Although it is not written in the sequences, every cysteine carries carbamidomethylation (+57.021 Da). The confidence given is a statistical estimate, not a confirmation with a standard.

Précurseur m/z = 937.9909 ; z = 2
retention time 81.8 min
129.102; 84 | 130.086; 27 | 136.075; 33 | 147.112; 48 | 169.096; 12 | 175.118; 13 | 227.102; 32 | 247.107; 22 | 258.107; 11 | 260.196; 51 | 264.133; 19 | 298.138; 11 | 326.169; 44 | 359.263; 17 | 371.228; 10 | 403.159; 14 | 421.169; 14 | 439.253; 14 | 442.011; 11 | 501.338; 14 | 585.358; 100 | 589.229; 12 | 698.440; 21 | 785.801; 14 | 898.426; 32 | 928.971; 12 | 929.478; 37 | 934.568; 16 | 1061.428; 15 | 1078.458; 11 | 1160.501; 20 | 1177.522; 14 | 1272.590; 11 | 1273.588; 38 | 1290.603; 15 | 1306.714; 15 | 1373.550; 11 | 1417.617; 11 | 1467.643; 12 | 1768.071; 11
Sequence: QYEQQTYHVIPEVIK
Match confidence: 90%
Mass error: +5.2 ppm | Intensity explained: 74% | Bonds covered: 8 of 14 | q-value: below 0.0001 | Protein's organism: Sparus aurata | Observed mass: 1873.967 Da | Residues whose order the peaks leave open: Q1-E3, Q4-Y7, P11-E12
Peak assignments:
129.102; 84 <y1-H2O> | 130.086; 27 <y1-NH3> | 136.075; 33 <imm. Y> | 147.112; 48 <y1> | 169.096; 12 <none> | 175.118; 13 <none> | 227.102; 32 <internal PE> | 247.107; 22 <none> | 258.107; 11 <internal EQ> | 260.196; 51 <y2> | 264.133; 19 <a2> | 298.138; 11 <none> | 326.169; 44 <internal PEV> | 359.263; 17 <y3> | 371.228; 10 <none> | 403.159; 14 <b3-H2O> | 421.169; 14 <b3> | 439.253; 14 <internal VIPE> | 442.011; 11 <none> | 501.338; 14 <none> | 585.358; 100 <y5> | 589.229; 12 <none> | 698.440; 21 <y6> | 785.801; 14 <none> | 898.426; 32 <none> | 928.971; 12 <prec-H2O 2+> | 929.478; 37 <none> | 934.568; 16 <y8> | 1061.428; 15 <b8-NH3> | 1078.458; 11 <b8> | 1160.501; 20 <b9-NH3> | 1177.522; 14 <b9> | 1272.590; 11 <b10-H2O> | 1273.588; 38 <b10-NH3> | 1290.603; 15 <b10> | 1306.714; 15 <none> | 1373.550; 11 <none> | 1417.617; 11 <none> | 1467.643; 12 <none> | 1768.071; 11 <none>

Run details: Source organism: Sparus aurata. Cleaved with trypsin. Mass spectrometer: Q Exactive.